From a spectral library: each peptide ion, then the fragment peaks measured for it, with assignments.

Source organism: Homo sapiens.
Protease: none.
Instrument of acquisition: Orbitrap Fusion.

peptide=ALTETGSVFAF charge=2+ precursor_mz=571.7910
mz 86.097 intens 273 = immonium L/I
mz 120.081 intens 1000 = immonium F
mz 136.076 intens 89
mz 157.135 intens 159 = a2
mz 166.087 intens 954 = y1
mz 173.482 intens 145
mz 185.130 intens 95 = b2
mz 191.119 intens 67
mz 219.115 intens 76 = y2-18
mz 228.099 intens 57
mz 231.099 intens 71 = int TE
mz 237.125 intens 335 = y2
mz 268.167 intens 57 = b3-18
mz 286.178 intens 52 = b3
mz 384.195 intens 124 = y3
mz 397.210 intens 59 = b4-18
mz 480.248 intens 61
mz 483.262 intens 48 = y4
mz 489.254 intens 199
mz 498.258 intens 47 = b5-18
mz 516.268 intens 66 = b5
mz 624.301 intens 50
mz 627.317 intens 60 = y6
mz 642.314 intens 94 = b7-18
mz 660.324 intens 93 = b7
mz 723.373 intens 95
mz 728.366 intens 92 = y7
mz 741.383 intens 253 = b8-18
mz 759.392 intens 162 = b8
mz 857.401 intens 45 = y8
mz 888.452 intens 294 = b9-18
mz 906.462 intens 298 = b9
mz 941.476 intens 51
mz 958.455 intens 44 = y9
mz 959.492 intens 347 = b10-18
mz 977.502 intens 503 = b10
mz 1124.571 intens 153
mz 1142.475 intens 64
mz 1142.581 intens 141 = p
mz 1399.828 intens 134
P(correct): 0.99